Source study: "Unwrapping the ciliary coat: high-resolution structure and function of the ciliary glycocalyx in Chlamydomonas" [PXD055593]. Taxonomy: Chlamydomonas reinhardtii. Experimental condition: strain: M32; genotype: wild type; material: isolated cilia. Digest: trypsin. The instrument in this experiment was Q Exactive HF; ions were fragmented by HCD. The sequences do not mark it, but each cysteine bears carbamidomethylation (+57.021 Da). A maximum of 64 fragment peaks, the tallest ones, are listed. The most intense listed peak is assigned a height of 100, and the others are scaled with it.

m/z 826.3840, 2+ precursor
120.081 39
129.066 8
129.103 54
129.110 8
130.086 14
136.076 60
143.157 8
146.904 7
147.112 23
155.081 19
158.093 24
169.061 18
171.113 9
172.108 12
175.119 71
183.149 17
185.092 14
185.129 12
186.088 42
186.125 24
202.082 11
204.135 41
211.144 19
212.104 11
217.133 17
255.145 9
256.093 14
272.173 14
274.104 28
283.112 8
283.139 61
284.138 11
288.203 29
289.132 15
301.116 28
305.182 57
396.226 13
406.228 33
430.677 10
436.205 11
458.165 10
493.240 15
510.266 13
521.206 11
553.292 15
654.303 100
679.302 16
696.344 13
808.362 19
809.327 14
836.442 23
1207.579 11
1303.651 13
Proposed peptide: GQDMYHITWNTTGK (high, 90%)
Modified residues: none
Theoretical neutral mass: 1650.7460 Da
Bond coverage: 6 of 13
Protein match: Dynein axonemal heavy chain 7 (CHLRE_05g244250v5, A0A2K3DSC5)
Protein positions: 282-295
Peaks accounted for: 136.08: imm(Y), 305.18: y3+, 129.10: y1-H2O+, 186.09: b2+, 204.14: y2+, 406.23: y4+, 301.12: b3+, 186.13: y2-H2O+, 158.09: a2+, 147.11: y1+, 169.06: b2-NH3+, 130.09: y1-NH3+